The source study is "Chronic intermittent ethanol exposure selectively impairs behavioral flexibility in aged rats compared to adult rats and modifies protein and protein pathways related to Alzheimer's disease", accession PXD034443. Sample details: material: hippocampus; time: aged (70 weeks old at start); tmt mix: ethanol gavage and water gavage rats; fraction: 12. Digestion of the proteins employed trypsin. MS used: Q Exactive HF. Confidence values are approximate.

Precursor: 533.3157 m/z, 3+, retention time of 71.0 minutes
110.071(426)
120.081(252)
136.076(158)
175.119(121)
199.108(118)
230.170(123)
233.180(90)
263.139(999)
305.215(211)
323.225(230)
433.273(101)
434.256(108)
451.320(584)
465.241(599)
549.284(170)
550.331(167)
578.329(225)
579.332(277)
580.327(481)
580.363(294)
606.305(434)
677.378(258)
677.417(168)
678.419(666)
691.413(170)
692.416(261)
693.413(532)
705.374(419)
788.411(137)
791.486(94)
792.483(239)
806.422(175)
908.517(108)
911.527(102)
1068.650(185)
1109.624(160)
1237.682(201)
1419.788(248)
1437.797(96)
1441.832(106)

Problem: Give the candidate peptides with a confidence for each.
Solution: [TMTpro]-C[Carbamidomethyl]IIVMPEK[TMTpro] - very high, 99%

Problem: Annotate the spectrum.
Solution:
  305.215 cleaved tag
  451.320 y1
  465.241 b1
  550.331 a2
  578.329 b2
  580.363 y2
  677.417 y3
  691.413 b3

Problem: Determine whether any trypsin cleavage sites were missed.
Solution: No site was missed.

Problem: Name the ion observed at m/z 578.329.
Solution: The ion observed at m/z 578.329 is b2. It represents the first 2 residues (CI), charge 1+.

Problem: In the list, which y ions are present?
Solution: y1, y2 and y3.

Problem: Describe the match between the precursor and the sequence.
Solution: The m/z should be 533.3149 in theory, so the error is +1.5 ppm.